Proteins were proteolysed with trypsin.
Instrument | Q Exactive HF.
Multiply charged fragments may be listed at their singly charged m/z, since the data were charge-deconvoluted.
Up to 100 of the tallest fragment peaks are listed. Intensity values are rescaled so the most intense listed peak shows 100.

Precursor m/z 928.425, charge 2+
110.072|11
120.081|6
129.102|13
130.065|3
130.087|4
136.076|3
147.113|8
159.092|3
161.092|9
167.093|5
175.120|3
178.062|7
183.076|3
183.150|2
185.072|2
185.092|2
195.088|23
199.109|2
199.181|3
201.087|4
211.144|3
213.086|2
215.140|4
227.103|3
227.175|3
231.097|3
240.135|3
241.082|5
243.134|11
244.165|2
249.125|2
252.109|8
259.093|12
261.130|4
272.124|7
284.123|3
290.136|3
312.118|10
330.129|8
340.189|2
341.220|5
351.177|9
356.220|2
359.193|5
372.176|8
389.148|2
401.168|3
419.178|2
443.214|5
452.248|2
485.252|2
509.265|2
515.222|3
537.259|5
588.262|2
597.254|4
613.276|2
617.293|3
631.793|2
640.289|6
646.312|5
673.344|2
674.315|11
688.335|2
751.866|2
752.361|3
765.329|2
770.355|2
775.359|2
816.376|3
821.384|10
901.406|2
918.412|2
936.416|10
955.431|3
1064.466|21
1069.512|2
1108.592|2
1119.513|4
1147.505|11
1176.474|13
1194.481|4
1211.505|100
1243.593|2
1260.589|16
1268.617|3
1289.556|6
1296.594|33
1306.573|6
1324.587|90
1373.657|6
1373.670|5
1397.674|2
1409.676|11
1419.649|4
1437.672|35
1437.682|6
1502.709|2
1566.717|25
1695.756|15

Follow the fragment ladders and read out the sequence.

The 2+ precursor at m/z 928.425 corresponds to a neutral mass of 1854.835 Da.

Reading from the C-terminal end, the y series starts at water plus a proton (19.018):
y2 161.092: +142.074 = a mass that would fit A + A
y3 290.136: +129.044 = E
y4 419.178: +129.042 = E
Step from the last y ion to MH+: 1436.66 = a gap of unknown composition

The b ladder begins at 1.007 (a proton) and is read from the N-terminus:
b2 195.088: +194.081 = possibly G + H (order not shown)
b3 252.109: +57.021 = G
b4 351.177: +99.068 = V
b5 537.259: +186.082 = W
b6 674.315: +137.056 = H
b7 821.384: +147.069 = F
b8 936.416: +115.032 = D
b9 1064.466: +128.050 = Q
b10 1211.505: +147.039 = M(+15.99)
b11 1324.587: +113.082 = L/I
b12 1437.672: +113.085 = L/I
b13 1566.717: +129.045 = E
b14 1695.756: +129.039 = E
From the end of the b ladder to the whole peptide (MH+, less water): 142.08 = a mass that would fit A + A

These singly charged ions give only part of the sequence: [194.081]GVWHFDQM[Oxidation]LLEE[142.074]. Each L may be isoleucine.

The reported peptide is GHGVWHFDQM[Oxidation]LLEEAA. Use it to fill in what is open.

Gap 194.081 -> GH (194.080)
Gap 142.074 -> AA (142.074)
Its calculated mass is 1854.836 Da, and the precursor gives 1854.835.

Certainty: 0.99
Annotated peaks: 110.07 = Imm-H; 120.08 = Imm-F; 159.09 = Imm-W; 161.09 = y2; 167.09 = a2; 183.08 = int(EA-18); 195.09 = b2; 199.18 = int(LL-28); 201.09 = int(EA); 215.14 = int(LE-28); 227.18 = int(LL); 231.10 = int(EE-28); 241.08 = int(EE-18); 243.13 = int(LE); 252.11 = b3; 259.09 = int(EE); 272.12 = y3-18; 290.14 = y3; 312.12 = int(EEA-18); 330.13 = int(EEA); 351.18 = b4; 356.22 = int(LLE); 372.18 = int(LEE); 401.17 = y4-18; 419.18 = y4; 443.21 = int(LEEA); 509.27 = a5; 537.26 = b5; 597.25 = b10-18(2+); 674.32 = b6; 821.38 = b7; 936.42 = b8; 1064.47 = b9; 1147.51 = b10-64; 1194.48 = b10-17; 1211.51 = b10; 1260.59 = b11-64; 1296.59 = a11; 1306.57 = b11-18; 1324.59 = b11; 1373.67 = b12-64; 1409.68 = a12; 1437.67 = b12; 1502.71 = b13-64; 1566.72 = b13; 1695.76 = b14